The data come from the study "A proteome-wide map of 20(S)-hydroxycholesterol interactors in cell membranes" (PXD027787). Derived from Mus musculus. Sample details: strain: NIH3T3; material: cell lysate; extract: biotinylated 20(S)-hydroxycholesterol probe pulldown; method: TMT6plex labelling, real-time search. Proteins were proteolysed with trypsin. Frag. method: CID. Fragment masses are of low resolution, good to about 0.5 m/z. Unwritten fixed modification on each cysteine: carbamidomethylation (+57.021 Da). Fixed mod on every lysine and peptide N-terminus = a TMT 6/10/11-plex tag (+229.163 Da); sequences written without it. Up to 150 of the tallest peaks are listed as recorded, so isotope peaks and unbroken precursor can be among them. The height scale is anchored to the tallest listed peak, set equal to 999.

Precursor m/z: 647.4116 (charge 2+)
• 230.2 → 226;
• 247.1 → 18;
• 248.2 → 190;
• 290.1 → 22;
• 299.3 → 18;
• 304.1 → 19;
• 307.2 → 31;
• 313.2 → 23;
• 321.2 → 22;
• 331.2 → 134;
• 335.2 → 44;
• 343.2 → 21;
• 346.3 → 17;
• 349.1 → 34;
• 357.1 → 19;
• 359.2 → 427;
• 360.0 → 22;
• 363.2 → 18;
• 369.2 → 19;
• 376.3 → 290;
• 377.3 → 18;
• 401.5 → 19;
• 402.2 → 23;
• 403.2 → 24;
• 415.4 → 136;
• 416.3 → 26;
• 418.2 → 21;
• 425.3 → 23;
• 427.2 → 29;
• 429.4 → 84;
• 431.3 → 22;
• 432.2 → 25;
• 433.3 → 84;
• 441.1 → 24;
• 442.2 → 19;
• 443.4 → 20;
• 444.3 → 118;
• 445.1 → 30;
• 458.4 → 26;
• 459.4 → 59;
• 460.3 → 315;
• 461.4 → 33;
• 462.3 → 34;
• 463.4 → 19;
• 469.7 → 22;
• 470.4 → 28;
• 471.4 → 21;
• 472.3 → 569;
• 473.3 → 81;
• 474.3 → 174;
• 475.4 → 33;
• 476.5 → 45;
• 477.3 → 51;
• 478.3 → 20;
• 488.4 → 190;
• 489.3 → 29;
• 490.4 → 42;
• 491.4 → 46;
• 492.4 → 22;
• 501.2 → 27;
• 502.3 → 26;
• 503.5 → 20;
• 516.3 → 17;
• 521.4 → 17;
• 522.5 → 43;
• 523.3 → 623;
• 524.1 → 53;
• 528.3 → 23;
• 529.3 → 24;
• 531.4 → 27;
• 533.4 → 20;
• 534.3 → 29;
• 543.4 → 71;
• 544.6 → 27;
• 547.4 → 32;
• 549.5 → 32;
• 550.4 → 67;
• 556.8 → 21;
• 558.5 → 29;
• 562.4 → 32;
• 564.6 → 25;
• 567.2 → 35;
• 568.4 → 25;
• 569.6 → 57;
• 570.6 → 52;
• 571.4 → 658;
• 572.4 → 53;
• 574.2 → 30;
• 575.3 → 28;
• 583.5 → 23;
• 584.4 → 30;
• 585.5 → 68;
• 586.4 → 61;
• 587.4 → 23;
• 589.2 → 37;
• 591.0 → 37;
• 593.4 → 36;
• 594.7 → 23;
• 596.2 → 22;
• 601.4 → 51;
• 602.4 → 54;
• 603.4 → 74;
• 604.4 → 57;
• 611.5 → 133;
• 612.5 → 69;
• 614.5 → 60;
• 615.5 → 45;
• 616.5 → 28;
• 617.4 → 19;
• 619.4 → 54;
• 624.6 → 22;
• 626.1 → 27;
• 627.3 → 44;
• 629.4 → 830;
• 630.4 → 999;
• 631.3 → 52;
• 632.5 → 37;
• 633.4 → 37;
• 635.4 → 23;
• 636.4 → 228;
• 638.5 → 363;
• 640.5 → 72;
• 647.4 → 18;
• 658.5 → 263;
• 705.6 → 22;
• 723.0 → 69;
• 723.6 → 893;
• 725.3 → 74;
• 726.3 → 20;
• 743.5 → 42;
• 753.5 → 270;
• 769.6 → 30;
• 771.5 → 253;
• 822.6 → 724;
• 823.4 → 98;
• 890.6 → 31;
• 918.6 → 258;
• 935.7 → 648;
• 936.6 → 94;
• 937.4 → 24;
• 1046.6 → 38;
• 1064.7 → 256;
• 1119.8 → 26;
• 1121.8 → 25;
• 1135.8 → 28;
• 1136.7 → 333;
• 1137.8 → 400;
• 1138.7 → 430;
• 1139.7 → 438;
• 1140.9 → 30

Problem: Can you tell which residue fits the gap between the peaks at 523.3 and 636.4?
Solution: The gap amounts to 113.1; the matching residue is leucine or isoleucine (L/I) at residue mass 113.1.

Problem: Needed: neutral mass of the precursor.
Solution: Taking the proton mass 1.00728 off the m/z and then multiplying by 2 gives 1292.809 Da.

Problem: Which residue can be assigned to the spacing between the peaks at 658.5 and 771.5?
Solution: The step is 113.0; leucine or isoleucine (L/I) has residue mass 113.1 and matches it.

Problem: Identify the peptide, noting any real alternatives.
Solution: EIVSIFK
Probability: 99%

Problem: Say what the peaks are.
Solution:
mz,ion
331.2,a1
359.2,b1
360.0,b1 iso1
376.3,y1
377.3,y1 iso1
444.3,a2
472.3,b2
473.3,b2 iso1
523.3,y2
524.1,y2 iso1
543.4,a3
571.4,b3
572.4,b3 iso1
619.4,y3-NH3
636.4,y3
638.5,p-H2O^2
640.5,b4-H2O
658.5,b4
723.6,y4
753.5,b5-H2O
771.5,b5
822.6,y5
823.4,y5 iso1
918.6,b6
935.7,y6
936.6,y6 iso1

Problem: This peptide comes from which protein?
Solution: GPI ethanolamine phosphate transferase 1 (Pign, Q9R1S3), residues 240 to 246.

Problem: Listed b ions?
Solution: b1, b2, b3, b4, b5 and b6.